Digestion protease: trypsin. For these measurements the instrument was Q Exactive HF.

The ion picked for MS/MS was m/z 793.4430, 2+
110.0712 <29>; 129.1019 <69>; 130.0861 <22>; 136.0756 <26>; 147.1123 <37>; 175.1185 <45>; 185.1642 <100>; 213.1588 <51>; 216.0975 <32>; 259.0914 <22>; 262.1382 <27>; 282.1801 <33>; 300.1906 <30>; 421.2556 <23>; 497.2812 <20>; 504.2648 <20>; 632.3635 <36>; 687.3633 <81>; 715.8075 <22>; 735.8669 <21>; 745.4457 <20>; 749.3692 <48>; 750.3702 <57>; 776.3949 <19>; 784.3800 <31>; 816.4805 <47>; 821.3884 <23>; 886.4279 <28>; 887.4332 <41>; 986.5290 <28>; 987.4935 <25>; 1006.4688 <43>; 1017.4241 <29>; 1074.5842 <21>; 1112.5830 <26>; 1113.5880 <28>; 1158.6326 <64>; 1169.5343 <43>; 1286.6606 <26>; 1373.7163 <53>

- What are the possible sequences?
  LVSQGDAVAIKLEDK
Estimated confidence: high

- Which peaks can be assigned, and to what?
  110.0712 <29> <none>; 129.1019 <69> <y1-H2O>; 130.0861 <22> <y1-NH3>; 136.0756 <26> <none>; 147.1123 <37> <y1>; 175.1185 <45> <none>; 185.1642 <100> <a2>; 213.1588 <51> <b2>; 216.0975 <32> <int. SQ>; 259.0914 <22> <none>; 262.1382 <27> <y2>; 282.1801 <33> <b3-H2O>; 300.1906 <30> <b3>; 421.2556 <23> <none>; 497.2812 <20> <none>; 504.2648 <20> <y4>; 632.3635 <36> <y5>; 687.3633 <81> <y13(2+)>; 715.8075 <22> <none>; 735.8669 <21> <none>; 745.4457 <20> <y6>; 749.3692 <48> <none>; 750.3702 <57> <none>; 776.3949 <19> <none>; 784.3800 <31> <none>; 816.4805 <47> <y7>; 821.3884 <23> <none>; 886.4279 <28> <none>; 887.4332 <41> <none>; 986.5290 <28> <none>; 987.4935 <25> <none>; 1006.4688 <43> <none>; 1017.4241 <29> <none>; 1074.5842 <21> <none>; 1112.5830 <26> <none>; 1113.5880 <28> <none>; 1158.6326 <64> <y11>; 1169.5343 <43> <none>; 1286.6606 <26> <none>; 1373.7163 <53> <y13>

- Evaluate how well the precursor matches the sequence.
  The calculated m/z is 793.4434, so the error is -0.5 ppm.

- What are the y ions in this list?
  y1, y2, y4, y5, y6, y7, y11 and y13.

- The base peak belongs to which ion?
  The peak at m/z 185.1642 is the ion a2, which here means the first 2 residues (LV), charge 1+, minus CO.

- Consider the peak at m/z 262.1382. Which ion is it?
  The identity of the m/z 262.1382 peak is y2: the last 2 residues (DK), charge 1+.